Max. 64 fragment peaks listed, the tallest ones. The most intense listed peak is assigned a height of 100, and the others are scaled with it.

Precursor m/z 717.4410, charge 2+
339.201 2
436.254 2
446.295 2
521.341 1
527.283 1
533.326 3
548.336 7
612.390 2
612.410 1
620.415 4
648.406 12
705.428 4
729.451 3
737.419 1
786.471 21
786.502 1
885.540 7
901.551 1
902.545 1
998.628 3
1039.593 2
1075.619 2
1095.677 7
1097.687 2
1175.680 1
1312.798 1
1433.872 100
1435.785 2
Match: [-17.0265]-QVKPLVGPVSSVLK
Probability: 99%
PTMs: cyclisation to pyroglutamate on the N-terminus; Explained intensity: 92%; Order taken from the database: Q1-V2, P8-V9, V12-K14
Fragment annotation:
ion	m/z
p	1433.87
y8	786.47
b6	648.41
y11	1095.68
y11^2+	548.34
y9	885.54
b7	705.43
a6	620.42
y7	729.45
y5	533.33
y10	998.63
b3	339.20
b4	436.25
y12^2+	612.39
b11	1075.62
y4	446.30
b9	901.55

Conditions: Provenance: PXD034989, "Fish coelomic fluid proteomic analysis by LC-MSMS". enzyme=trypsin. What were the spectra measured on? timsTOF Pro.